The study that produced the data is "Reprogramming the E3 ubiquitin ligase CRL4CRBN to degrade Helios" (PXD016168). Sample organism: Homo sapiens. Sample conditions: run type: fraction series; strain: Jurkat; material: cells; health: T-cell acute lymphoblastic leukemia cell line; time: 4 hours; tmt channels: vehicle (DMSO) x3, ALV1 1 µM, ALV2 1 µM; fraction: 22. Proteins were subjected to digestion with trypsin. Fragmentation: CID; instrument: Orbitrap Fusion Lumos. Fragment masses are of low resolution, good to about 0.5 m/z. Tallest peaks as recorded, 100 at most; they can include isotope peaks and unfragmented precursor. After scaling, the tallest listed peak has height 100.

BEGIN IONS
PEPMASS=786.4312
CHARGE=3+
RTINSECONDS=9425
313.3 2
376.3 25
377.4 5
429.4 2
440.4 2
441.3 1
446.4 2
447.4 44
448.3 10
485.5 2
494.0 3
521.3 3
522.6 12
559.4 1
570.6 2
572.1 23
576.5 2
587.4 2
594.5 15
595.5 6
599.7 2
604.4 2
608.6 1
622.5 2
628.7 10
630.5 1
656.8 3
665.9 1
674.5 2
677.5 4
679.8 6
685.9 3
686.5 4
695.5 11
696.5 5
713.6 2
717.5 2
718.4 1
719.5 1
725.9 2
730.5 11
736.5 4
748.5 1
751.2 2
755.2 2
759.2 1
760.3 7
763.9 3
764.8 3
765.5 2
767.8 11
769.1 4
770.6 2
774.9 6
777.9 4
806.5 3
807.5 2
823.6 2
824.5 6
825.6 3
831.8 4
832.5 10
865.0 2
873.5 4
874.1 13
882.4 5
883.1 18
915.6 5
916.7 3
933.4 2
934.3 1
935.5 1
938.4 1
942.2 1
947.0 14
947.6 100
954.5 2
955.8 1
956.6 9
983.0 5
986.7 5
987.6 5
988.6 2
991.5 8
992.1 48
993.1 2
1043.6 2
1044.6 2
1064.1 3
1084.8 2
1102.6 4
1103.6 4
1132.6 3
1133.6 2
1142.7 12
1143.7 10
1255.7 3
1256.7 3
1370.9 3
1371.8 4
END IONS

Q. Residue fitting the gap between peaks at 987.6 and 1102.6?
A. Peak-to-peak difference 115.0; matches aspartate (D), residue mass 115.0.

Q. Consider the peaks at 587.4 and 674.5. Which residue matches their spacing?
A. They sit 87.1 apart, and that matches serine (S) (residue mass 87.0).

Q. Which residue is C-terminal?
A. The residue is lysine (K).

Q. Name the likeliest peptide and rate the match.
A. (+229.16)-QQTSLQAGVLDYETFAK(+229.16)
Posterior probability: 99%

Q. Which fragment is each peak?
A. y1 = 376.3; y1 isotope = 377.4; y2-H2O = 429.4; y2 = 447.4; y2 isotope = 448.3; b8 2+ = 522.6; b9 2+ = 572.1; y3-H2O = 576.5; b3 = 587.4; y3 = 594.5; y3 isotope = 595.5; b10 2+ = 628.7; b4 = 674.5; y4 = 695.5; y4 isotope = 696.5; b12 2+ = 767.8; y5-H2O = 806.5; y5 = 824.5; y5 isotope = 825.6; b14-H2O 2+ = 873.5; b6 = 915.6; b6 isotope = 916.7; b15-H2O 2+ = 947.0; b7 = 986.7; y6 = 987.6; y6 isotope = 988.6; b8 = 1043.6; b8 isotope = 1044.6; y7 = 1102.6; b9 = 1142.7; b9 isotope = 1143.7; b10 = 1255.7; b11 = 1370.9; y10 = 1371.8

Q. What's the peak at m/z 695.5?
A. Peak at m/z 695.5, assigned y4: the last 4 residues (TFAK), charge 1+.

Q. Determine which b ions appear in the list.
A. b3, b4, b6, b7, b8, b9, b10, b11 and b12.